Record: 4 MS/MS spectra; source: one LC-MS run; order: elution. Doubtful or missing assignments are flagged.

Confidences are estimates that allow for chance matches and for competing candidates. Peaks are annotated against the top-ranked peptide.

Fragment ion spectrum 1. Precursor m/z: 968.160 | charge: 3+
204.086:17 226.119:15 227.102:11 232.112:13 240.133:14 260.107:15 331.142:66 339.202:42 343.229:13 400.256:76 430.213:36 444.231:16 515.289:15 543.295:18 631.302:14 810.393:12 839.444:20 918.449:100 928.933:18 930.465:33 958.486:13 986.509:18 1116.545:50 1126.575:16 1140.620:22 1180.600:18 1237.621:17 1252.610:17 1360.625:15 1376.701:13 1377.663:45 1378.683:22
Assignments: y3 at 343.229, y4 at 400.256, y5 at 515.289, y10 at 1116.545, y12 at 1377.663, y22²⁺ at 1180.600, b3 at 331.142, b4 at 430.213, b5 at 543.295, b9 at 930.465, b11 at 1126.575, b18²⁺ at 958.486, b26²⁺ at 1378.683, y12-NH3 at 1360.625, b12-NH3 at 1237.621, int VC(cam)-CO at 232.112, int VC(cam) at 260.107
Likeliest peptide: AVC(cam)VLKGDSPVQGTINFEQKESN(deam)GPVK
Probability correct: 75%
Runners-up: AVC(cam)VLKGDSPVQGTIN(deam)FEQKESNGPVK (prob. 5%)
The doubt is over which residue is modified.
Protein: Superoxide dismutase [Cu-Zn] (SOD1, Q8HXQ0)

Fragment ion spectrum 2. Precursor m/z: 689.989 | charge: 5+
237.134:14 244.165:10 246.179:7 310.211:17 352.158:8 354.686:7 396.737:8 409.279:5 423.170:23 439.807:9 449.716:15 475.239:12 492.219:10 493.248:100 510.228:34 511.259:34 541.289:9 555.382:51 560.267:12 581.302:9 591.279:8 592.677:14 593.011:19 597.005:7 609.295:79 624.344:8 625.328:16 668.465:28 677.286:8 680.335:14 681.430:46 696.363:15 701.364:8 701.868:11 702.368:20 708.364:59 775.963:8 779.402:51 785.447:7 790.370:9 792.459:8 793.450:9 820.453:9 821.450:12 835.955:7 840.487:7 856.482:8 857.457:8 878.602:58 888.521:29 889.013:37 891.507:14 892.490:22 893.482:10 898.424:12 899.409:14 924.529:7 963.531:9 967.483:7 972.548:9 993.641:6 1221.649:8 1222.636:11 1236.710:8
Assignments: y2 at 246.179, y5 at 555.382, y6 at 668.465, y8 at 878.602, y8²⁺ at 439.807, y9 at 993.641, y11 at 1236.710, y14²⁺ at 775.963, y15²⁺ at 840.487, y16²⁺ at 889.013, y16³⁺ at 593.011, y17²⁺ at 924.529, b2 at 237.134, b3 at 352.158, b5 at 510.228, b6 at 609.295, b7 at 708.364, b7²⁺ at 354.686, b8 at 779.402, b14²⁺ at 701.868, b5-H2O at 492.219, b6-H2O at 591.279, a6 at 581.302, int LPV at 310.211, int PVLV at 409.279, int PVKNQG at 624.344
Likeliest peptide: VHDSAVVAPVKNQGPVAPESVKN(deam)QDPILPVLVK
Probability correct: 70%
Runners-up: VHDSAVVAPVKNQGPVAPESVKNQ(deam)DPILPVLVK (prob. 25%)
The doubt is over which residue is modified.

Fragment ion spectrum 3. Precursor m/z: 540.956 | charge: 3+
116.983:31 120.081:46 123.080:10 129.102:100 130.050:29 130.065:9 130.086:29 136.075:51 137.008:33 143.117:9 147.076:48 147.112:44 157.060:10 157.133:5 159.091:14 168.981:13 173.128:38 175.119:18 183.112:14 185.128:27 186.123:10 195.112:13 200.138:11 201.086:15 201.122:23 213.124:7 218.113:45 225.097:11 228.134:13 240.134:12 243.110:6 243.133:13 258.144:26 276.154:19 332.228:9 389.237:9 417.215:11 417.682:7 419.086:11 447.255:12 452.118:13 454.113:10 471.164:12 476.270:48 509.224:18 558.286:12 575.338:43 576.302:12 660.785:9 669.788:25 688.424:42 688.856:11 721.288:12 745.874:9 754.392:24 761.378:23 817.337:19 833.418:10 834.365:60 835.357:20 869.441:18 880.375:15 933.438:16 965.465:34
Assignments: y1 at 147.112, y2 at 276.154, y3 at 389.237, y4 at 476.270, y5 at 575.338, y6 at 688.424, y13²⁺ at 754.392, b2 at 228.134, b7 at 834.365, b8 at 933.438, y1-H2O at 129.102, y1-NH3 at 130.086, y2-H2O at 258.144, y12-NH3²⁺ at 688.856, y13-NH3²⁺ at 745.874, b7-NH3 at 817.337, a2 at 200.138
Likeliest peptide: LNQNLNDVLVSLEK and a sodium ion in place of a proton (+21.982 Da), position not fixed by the fragments
Probability correct: 90%

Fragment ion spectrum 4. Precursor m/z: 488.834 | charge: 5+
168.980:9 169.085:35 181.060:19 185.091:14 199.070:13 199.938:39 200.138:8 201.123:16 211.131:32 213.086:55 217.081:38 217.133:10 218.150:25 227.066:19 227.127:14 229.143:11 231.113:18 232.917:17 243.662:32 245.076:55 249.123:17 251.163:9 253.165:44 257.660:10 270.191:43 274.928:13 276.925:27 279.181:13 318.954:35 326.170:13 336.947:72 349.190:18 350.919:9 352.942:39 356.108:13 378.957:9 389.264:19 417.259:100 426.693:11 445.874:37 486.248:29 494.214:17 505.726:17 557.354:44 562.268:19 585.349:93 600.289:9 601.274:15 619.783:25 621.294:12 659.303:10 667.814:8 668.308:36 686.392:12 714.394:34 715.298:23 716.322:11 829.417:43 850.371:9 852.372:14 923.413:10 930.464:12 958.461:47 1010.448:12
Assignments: y2 at 218.150, y3 at 349.190, y4 at 486.248, y5 at 601.274, y7 at 852.372, y7²⁺ at 426.693, y8 at 923.413, y9 at 1010.448, y9²⁺ at 505.726, y10²⁺ at 562.268, y11²⁺ at 619.783, y12²⁺ at 668.308, y12³⁺ at 445.874, b2 at 270.191, b3 at 417.259, b4²⁺ at 257.660, b5 at 585.349, b6 at 714.394, b7 at 829.417, b8 at 958.461, b11²⁺ at 659.303, y2-H2O at 200.138, y2-NH3 at 201.123, b2-NH3 at 253.165, a3 at 389.264, a5 at 557.354, a6 at 686.392, a8 at 930.464, int PD-CO at 185.091, int PD at 213.086, int ED-CO at 217.081, int ED-H2O at 227.066, int ED at 245.076, int PDL at 326.170, int PDLSAH at 621.294
Likeliest peptide: LRFPAEDEFPDLSAHNN(deam)HMAK
Probability correct: 65%
Runners-up: LRFPAEDEFPDLSAHN(deam)NHMAK (prob. 35%)
The doubt is over which residue is modified.
Protein: Creatine kinase B-type (CKB, A0A5F8ARU4)

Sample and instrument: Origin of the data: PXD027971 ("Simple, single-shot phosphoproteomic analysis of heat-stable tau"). The study covers Macaca mulatta and Rattus norvegicus. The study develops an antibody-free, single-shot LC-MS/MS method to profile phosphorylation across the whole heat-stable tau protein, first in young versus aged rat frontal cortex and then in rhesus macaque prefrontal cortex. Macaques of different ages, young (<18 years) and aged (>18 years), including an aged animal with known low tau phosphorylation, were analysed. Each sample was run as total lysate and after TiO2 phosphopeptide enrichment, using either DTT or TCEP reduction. The sample: material: dorsolateral prefrontal cortex; time: 28.6 years of age; age group: aged; extract: heat-stable fraction, total lysate (unenriched). Proteolysis was carried out with trypsin. Note that the instrument was Q Exactive.